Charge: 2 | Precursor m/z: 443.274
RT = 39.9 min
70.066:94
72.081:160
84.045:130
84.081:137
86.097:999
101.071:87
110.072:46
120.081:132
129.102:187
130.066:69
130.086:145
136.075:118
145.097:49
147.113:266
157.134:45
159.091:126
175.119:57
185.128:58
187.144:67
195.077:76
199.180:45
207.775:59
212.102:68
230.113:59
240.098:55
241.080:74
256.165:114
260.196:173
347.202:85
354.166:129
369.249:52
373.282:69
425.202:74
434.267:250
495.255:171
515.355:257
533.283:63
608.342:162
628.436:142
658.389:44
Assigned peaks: L/I immonium at 86.097, y1 at 147.113, y5 at 515.355, p-H2O^2 at 434.267, y1-H2O at 129.102, y2 at 260.196, b5-H2O at 495.255, b6-H2O at 608.342, y1-NH3 at 130.086, y6 at 628.436, K-NH3 immonium at 84.081, E-H2O immonium at 84.045, b3-NH3 at 354.166, internal-LAA at 256.165, a1 at 101.071, b4-NH3 at 425.202, b2-NH3 at 241.080, y3 at 373.282, a2 at 230.113, internal-LA at 185.128, b2-H2O at 240.098, internal-LAAL at 369.249, internal-LA-CO at 157.134
Possible sequences: {"QELAALLK": 0.99}
Modifications: none
Formula: C40H72N10O12
Explained intensity: 74%
Backbone bonds with an ion: 5 of 7
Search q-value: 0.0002
Protein: Maltooligosyl trehalose synthase (RAM_13175, A0A9R0NV42)
Residues: 71-78
Organism: Amycolatopsis mediterranei
Residues the ladder does not order: Q1-E2

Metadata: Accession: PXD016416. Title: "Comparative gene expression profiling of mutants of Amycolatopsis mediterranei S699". The sample was prepared from Amycolatopsis mediterranei S699. Proteins were subjected to digestion with trypsin. The peptides were measured on Q Exactive.